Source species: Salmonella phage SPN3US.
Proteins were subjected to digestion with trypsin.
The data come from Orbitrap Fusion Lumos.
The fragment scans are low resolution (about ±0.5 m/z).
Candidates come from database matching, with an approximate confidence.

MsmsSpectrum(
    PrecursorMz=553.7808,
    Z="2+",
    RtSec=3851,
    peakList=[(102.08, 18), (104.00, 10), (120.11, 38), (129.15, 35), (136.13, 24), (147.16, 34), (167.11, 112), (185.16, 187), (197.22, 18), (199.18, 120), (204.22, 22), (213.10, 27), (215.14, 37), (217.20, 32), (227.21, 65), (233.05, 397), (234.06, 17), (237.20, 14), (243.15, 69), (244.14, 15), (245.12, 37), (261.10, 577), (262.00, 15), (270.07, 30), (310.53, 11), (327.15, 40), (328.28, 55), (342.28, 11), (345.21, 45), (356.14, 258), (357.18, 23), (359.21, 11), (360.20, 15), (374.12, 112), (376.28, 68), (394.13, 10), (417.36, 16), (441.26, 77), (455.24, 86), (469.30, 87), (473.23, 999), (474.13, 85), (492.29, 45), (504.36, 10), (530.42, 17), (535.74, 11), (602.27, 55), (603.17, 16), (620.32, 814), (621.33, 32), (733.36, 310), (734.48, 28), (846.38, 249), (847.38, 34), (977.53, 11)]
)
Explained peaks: 473.23 = y5, 620.32 = y6, 261.10 = y3 or b2, 233.05 = a2, 733.36 = y7, 356.14 = b3-H2O, 846.38 = b7 or y8, 374.12 = b3, 469.30 = b4-H2O, 455.24 = y5-H2O, 474.13 = y5 M+1, 376.28 = y4, 602.27 = y6-H2O, 120.11 = imm. F, 129.15 = y1-H2O, 147.16 = y1, 621.33 = y6 M+1, 734.48 = y7 M+1, 357.18 = b3-H2O M+1, 204.22 = y2, 102.08 = a1, 104.00 = imm. M
Proposed peptides:
- EMLLFPDGGK | 0.99
Modifications: none | Elemental formula: C50H79N11O15S | Calculated monoisotopic mass: 1105.5478 Da | Precursor error: -0.7 ppm | Explained intensity: 78% | Bond coverage: 6 of 9 | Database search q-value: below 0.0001 | Taxon: Salmonella phage | Observed mass: 1105.547 Da | Residues whose order the peaks leave open: E1-L3, D7-G8